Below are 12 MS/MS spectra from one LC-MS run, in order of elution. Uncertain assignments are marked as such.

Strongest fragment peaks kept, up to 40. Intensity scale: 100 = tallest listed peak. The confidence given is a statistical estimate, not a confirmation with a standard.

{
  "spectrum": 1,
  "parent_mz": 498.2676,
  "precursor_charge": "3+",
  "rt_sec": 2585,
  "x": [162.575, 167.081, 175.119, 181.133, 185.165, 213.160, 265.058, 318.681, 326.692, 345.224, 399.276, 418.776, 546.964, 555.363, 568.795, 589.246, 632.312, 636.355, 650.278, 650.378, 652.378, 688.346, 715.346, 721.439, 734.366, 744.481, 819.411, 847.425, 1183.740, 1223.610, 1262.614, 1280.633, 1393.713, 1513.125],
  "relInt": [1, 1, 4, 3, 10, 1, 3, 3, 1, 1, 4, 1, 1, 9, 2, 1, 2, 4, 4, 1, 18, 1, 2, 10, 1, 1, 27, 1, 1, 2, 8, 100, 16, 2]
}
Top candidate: VIGSGTNLDSARFR
Confidence in the match: very likely, 90%
Runners-up: none
PTMs: none
Formula: C63H105N21O21
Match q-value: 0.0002
Matched peaks: {"y1+": 175.119, "y5+": 636.355, "y5++": 318.681, "y10++": 568.795, "y11+": 1223.610, "y12+": 1280.633, "y13+": 1393.713, "b2+": 213.160, "y6-NH3+": 734.366, "y12-H2O+": 1262.614, "y12-NH3++": 632.312, "y13-H2O++": 688.346, "a2+": 185.165}

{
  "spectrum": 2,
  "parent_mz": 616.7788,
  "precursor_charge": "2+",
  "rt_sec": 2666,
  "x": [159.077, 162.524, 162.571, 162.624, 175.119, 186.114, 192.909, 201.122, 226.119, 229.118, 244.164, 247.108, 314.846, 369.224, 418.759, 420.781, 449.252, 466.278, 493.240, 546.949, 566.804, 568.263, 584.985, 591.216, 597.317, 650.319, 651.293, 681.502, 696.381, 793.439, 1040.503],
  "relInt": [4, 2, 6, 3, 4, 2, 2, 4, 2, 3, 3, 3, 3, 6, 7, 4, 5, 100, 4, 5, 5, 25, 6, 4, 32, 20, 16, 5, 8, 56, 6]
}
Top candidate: GTS(+79.97)NPVMPPPR
Confidence in the match: very likely, 95%
Runners-up: none
PTMs: phosphorylation on S3
Formula: C49H82N15O18PS
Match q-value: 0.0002
Matched peaks: {"y1+": 175.119, "y3+": 369.224, "y4+": 466.278, "y5+": 597.317, "y6+": 696.381, "y7+": 793.439, "b2+": 159.077, "y4-NH3+": 449.252}

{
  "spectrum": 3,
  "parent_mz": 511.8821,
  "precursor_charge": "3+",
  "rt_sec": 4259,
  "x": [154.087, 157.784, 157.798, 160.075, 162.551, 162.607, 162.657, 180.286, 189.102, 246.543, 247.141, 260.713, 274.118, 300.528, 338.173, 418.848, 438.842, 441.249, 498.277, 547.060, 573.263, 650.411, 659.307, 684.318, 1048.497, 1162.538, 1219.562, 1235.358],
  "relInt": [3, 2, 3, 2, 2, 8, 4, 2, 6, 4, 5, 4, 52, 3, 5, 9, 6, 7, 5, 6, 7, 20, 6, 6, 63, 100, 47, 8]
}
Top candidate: S(+79.97)FGNPFEC(+57.02)PSRR
Confidence in the match: very likely, 90%
Runners-up: none
PTMs: phosphorylation on S1 and carbamidomethylation on C8
Formula: C62H93N20O22PS
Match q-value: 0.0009
Matched peaks: {"y5++": 338.173, "y8+": 1048.497, "y9+": 1162.538, "y10+": 1219.562, "y4-NH3+": 498.277, "y9-NH3++": 573.263, "b3-H3PO4+": 274.118}

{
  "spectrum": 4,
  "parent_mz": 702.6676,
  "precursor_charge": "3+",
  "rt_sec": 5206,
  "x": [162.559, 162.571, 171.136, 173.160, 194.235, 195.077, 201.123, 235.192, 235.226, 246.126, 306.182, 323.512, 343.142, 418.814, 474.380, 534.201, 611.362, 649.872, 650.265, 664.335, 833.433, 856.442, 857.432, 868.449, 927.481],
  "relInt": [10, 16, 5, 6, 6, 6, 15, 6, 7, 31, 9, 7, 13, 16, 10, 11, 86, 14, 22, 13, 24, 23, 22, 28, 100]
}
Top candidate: C(+57.02)IS(+79.97)PELANTIAMNPGGRPK
Confidence in the match: toss-up, 60%
Runners-up: none
Matched peaks: {"y6+": 611.362, "y6++": 306.182, "y8+": 856.442, "y9+": 927.481, "y16++": 833.433, "b3-H3PO4+": 343.142, "a2+": 246.126}

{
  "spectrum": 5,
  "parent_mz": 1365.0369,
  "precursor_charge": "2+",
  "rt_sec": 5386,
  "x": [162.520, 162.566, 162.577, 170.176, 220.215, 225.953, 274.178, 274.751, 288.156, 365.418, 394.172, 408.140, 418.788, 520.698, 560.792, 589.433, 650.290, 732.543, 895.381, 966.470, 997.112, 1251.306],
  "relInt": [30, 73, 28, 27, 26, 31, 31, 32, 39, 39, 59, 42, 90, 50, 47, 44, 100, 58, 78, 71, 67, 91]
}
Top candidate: SLSITQDQEY(+79.97)ESDEEASDDLSC(+57.02)K
Confidence in the match: long shot, 35%
Runners-up: SLSITQDQEYES(+79.97)DEEASDDLSC(+57.02)K - long shot, 20%
Matched peaks (best match): {"y3+": 394.172, "y8+": 895.381, "b3+": 288.156}

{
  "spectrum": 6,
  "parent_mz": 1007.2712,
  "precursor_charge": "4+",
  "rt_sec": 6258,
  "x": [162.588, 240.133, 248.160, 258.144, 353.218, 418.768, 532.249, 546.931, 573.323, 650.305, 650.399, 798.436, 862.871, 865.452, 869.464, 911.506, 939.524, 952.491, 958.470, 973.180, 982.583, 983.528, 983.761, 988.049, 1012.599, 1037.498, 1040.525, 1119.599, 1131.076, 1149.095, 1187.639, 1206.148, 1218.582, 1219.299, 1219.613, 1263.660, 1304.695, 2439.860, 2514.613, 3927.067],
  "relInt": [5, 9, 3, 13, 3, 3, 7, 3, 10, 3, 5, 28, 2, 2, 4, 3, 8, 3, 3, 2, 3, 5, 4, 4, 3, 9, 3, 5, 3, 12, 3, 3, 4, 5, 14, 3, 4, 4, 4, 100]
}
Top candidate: GVTIPYRPKPSGS(+79.97)PVIFAGGQAYAVQGQHAIPQPDLTK
Confidence in the match: likely, 70%
Runners-up: GVTIPYRPKPS(+79.97)GSPVIFAGGQAYAVQGQHAIPQPDLTK - long shot, 15%
Matched peaks (best match): {"y2+": 248.160, "y5+": 573.323, "y7+": 798.436, "y8+": 911.506, "y10+": 1119.599, "y12+": 1304.695, "y22++": 1149.095, "y25+++": 869.464, "y34+++": 1219.299, "b3+": 258.144, "b9+": 1012.599, "b16++": 865.452, "b22++": 1131.076, "b3-H2O+": 240.133, "b4-H2O+": 353.218}

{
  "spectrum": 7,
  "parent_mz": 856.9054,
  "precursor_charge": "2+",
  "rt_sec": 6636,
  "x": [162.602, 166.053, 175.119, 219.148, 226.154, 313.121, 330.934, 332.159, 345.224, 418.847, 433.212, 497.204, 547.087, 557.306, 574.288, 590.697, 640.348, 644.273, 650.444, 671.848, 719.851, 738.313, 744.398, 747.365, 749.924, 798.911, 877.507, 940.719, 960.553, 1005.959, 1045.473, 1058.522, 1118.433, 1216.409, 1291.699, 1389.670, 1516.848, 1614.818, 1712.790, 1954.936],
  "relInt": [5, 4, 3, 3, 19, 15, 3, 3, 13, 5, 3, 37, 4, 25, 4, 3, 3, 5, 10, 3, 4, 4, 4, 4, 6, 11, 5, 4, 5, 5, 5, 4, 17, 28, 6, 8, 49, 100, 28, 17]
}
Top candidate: KPS(+79.97)LQLLDT(+79.97)PDGLR
Confidence in the match: very likely, 90%
Runners-up: none
PTMs: phosphorylation on S3 and phosphorylation on T9
Formula: C68H119N19O28P2
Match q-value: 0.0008
Matched peaks: {"y1+": 175.119, "y3+": 345.224, "y5+": 557.306, "y6+": 738.313, "b2+": 226.154, "y6-H3PO4+": 640.348, "y12-H3PO4+": 1389.670, "b8-H3PO4+": 877.507, "b9-H3PO4+": 1058.522, "precursor+": 1712.790}

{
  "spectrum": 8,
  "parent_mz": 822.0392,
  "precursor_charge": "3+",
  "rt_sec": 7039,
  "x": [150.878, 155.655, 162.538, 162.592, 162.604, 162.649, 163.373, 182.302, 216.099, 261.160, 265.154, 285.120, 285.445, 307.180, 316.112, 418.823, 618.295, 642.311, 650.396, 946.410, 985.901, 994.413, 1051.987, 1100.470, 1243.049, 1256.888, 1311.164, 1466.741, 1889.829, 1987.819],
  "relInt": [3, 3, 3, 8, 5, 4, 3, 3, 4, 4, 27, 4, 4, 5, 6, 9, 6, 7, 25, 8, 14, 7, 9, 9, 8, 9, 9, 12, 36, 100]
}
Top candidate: SQS(+79.97)VDVSSVHHNDSLEEGVIFV
Confidence in the match: long shot, 20%
Runners-up: SQSVDVSSVHHNDS(+79.97)LEEGVIFV - long shot, 15%; SQSVDVS(+79.97)SVHHNDSLEEGVIFV - long shot, 10%; SQSVDVSS(+79.97)VHHNDSLEEGVIFV - long shot, 10%
Matched peaks (best match): {"y2+": 265.154, "b2+": 216.099, "b18+": 1987.819, "b18++": 994.413, "b3-H3PO4+": 285.120, "b18-H3PO4+": 1889.829, "b18-NH3++": 985.901, "internal IF": 261.160}

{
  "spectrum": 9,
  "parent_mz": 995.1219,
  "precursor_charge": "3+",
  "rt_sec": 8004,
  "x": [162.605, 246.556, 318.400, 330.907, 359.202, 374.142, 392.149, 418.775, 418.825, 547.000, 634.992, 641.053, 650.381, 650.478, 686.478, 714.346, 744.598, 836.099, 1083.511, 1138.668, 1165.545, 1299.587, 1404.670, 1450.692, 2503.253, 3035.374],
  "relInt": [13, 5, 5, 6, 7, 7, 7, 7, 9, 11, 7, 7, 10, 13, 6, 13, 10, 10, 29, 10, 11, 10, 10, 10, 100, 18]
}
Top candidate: RS(+79.97)SDPALLNLTAMSFSEPGSQPEEPSR
Confidence in the match: long shot, 20%
Runners-up: RSS(+79.97)DPALLNLTAMSFSEPGSQPEEPSR - long shot, 20%; RSSDPALLNLT(+79.97)AMSFSEPGSQPEEPSR - long shot, 10%
Matched peaks (best match): {"y3+": 359.202, "y6+": 714.346, "y10+": 1083.511, "y12+": 1299.587, "b13+": 1450.692}

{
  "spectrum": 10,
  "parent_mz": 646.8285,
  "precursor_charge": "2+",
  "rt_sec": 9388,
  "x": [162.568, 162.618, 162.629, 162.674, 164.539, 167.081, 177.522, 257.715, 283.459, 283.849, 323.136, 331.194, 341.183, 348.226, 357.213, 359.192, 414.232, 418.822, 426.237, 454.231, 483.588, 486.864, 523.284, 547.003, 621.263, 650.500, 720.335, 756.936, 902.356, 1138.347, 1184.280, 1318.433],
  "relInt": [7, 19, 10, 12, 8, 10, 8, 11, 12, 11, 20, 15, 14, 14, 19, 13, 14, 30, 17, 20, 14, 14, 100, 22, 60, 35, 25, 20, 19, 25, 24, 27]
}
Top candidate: STGLLTVPS(+79.97)PQI
Confidence in the match: very likely, 90%
Runners-up: none
PTMs: phosphorylation on S9
Formula: C54H94N13O21P
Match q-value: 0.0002
Matched peaks: {"y3+": 357.213, "y5+": 621.263, "y6+": 720.335, "b4+": 359.192, "y4-H3PO4+": 426.237, "y5-H3PO4+": 523.284, "b4-H2O+": 341.183}

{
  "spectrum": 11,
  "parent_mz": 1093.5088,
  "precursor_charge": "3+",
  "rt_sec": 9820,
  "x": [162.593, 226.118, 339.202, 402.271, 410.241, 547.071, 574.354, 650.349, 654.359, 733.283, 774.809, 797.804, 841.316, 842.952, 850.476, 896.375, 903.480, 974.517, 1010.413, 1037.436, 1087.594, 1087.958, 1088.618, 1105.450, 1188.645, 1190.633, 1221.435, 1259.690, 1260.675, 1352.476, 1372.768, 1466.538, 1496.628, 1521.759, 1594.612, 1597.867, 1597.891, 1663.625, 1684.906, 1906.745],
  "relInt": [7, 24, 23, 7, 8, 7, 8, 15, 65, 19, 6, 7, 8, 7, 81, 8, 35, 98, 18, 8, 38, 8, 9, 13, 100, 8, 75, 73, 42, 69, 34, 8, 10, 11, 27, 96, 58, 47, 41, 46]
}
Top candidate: HSHM(+15.99)SSSGS(+79.97)INMLESPQLATLADDVTAALAK
Confidence in the match: long shot, 20%
Runners-up: HSHM(+15.99)S(+79.97)SSGSINMLESPQLATLADDVTAALAK - long shot, 20%; HSHM(+15.99)SS(+79.97)SGSINMLESPQLATLADDVTAALAK - long shot, 15%; HSHM(+15.99)SSS(+79.97)GSINMLESPQLATLADDVTAALAK - long shot, 15%
Matched peaks (best match): {"y4+": 402.271, "y6+": 574.354, "y9+": 903.480, "y10+": 974.517, "y11+": 1087.594, "y12+": 1188.645, "y13+": 1259.690, "y14+": 1372.768, "y16+": 1597.891, "y17+": 1684.906, "y17++": 842.952, "b11+": 1221.435, "b12+": 1352.476, "b13++": 733.283, "b14+": 1594.612, "b14++": 797.804, "b15++": 841.316, "b17+": 1906.745, "b18++": 1010.413, "b14-H3PO4+": 1496.628, "b15-H2O+": 1663.625, "b19-NH3++": 1037.436, "b20-NH3++": 1087.958, "internal PQ": 226.118, "internal PQL": 339.202, "internal PQLA": 410.241}

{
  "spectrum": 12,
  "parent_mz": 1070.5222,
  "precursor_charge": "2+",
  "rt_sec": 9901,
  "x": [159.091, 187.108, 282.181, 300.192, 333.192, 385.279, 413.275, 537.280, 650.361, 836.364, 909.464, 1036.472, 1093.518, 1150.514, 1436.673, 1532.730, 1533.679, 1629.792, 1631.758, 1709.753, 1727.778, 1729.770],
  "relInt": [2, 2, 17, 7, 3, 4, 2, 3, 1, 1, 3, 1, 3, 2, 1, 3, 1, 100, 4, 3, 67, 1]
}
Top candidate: VSIIPPTALNSIDS(+79.97)DGFWK
Confidence in the match: likely, 75%
Runners-up: VSIIPPTALNS(+79.97)IDSDGFWK - long shot, 25%
Matched peaks (best match): {"y2+": 333.192, "y4+": 537.280, "y15+": 1727.778, "b2+": 187.108, "b3+": 300.192, "b4+": 413.275, "y7-H3PO4+": 836.364, "y9-H3PO4+": 1036.472, "y10-H3PO4+": 1150.514, "y14-H3PO4+": 1532.730, "y15-H3PO4+": 1629.792, "y15-H2O+": 1709.753, "b3-H2O+": 282.181, "a4+": 385.279, "imm. W": 159.091}

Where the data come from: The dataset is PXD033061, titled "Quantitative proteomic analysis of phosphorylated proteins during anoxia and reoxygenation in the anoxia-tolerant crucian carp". Taxonomy: Carassius carassius. The sample: material: brain; extract: phosphopeptides (TiO2 enrichment). The protease used was trypsin. Instrument for these spectra: Q Exactive.